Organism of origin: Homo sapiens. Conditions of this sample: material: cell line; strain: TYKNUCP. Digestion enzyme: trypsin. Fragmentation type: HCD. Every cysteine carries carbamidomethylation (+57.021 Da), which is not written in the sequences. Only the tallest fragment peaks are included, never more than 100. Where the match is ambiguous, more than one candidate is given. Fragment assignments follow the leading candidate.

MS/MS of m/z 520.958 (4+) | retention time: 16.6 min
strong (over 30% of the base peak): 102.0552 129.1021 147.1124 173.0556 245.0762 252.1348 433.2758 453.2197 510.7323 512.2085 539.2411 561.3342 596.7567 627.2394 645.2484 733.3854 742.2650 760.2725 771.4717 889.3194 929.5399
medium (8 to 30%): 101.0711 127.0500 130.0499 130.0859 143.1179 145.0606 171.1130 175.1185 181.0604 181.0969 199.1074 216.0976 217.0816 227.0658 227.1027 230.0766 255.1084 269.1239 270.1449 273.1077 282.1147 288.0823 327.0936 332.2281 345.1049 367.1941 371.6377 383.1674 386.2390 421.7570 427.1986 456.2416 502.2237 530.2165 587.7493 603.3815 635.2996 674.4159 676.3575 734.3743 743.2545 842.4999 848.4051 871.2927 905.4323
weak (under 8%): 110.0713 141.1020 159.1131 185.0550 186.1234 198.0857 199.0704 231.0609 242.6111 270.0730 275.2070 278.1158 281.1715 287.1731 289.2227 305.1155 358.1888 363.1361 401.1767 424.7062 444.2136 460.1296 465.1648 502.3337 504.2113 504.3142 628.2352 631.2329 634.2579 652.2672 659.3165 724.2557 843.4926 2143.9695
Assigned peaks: y1 +K 147.1124, y2 +K 275.2070, y3 +G 332.2281, y4 +T 433.2758, y5 +A 504.3142, y6 +G 561.3342, y6(2+) 281.1715, y7 +D 676.3575, y8 +G 733.3854, y8(2+) 367.1941, y9 +D 848.4051, y9(2+) 424.7062, y10 +G 905.4323, y10(2+) 453.2197, y11(2+) +D 510.7323, y12(2+) +G 539.2411, y13(2+) +D 596.7567, b3 +ERD 401.1767, b4 +E 530.2165, b5 +D 645.2484, b6 +D 760.2725, b7 +E 889.3194, y1-18 129.1021, y1-17 130.0859, y8-18(2+) 358.1888, y10-18(2+) 444.2136, y11-17(2+) 502.2237, y13-18(2+) 587.7493, y14-18(2+) 652.2672, b2-17 269.1239, b3-18 383.1674, b4-18 512.2085, b5-18 627.2394, b6-18 742.2650, b6-17 743.2545, b6-18(2+) 371.6377, b7-18 871.2927, a1 102.0552, internal-DG-28 145.0606, internal-DG 173.0556, internal-GK 186.1234, internal-DE-28 217.0816, internal-DE-18 227.0658, internal-GDG 230.0766, internal-DD 231.0609, internal-DE 245.0762, internal-TGK 287.1731, internal-DGD 288.0823, internal-DGDG 345.1049
Top hit: ERDEDDEDGDGDGDGATGKK
Chance of being right: 99%
Mods: none
Monoisotopic mass: 2079.8101 Da
From protein: Methionine aminopeptidase 2 (METAP2, P50579)
Position in protein: 80-99
Organism: Homo sapiens